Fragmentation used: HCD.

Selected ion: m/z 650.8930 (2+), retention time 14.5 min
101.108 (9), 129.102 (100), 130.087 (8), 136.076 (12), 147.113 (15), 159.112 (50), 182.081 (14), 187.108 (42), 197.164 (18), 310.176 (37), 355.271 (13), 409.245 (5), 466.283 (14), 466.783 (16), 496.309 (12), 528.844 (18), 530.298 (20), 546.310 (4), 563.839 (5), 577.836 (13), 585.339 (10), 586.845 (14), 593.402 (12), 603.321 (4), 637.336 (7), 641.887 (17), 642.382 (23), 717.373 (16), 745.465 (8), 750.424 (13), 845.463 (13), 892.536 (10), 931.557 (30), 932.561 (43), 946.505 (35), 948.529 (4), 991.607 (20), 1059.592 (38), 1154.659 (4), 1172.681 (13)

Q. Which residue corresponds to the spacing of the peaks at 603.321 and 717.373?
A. A residue mass of 114.043, that of asparagine (N), matches the observed gap of 114.052.

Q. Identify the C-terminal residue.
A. Lysine (K).

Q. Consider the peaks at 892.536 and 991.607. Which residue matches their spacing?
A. Subtraction gives 99.071, which matches the residue mass of valine (V) (99.068).

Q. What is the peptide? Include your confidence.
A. KLLTKNGHVYK
Estimated confidence: confident

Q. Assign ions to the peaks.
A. y1 (147.113) | y2 (310.176) | y3 (409.245) | y4 (546.310) | y5 (603.321) | y6 (717.373) | y7 (845.463) | y8 (946.505) | y9 (1059.592) | y9^2 (530.298) | y10 (1172.681) | y10^2 (586.845) | b3 (355.271) | b8 (892.536) | b9 (991.607) | b9^2 (496.309) | b10 (1154.659) | b10^2 (577.836) | y1-H2O (129.102) | y1-NH3 (130.087) | a1 (101.108) | prec-H2O^2 (641.887) | prec-NH3^2 (642.382) | imm Y (136.076)

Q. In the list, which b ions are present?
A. b3, b8, b9 and b10.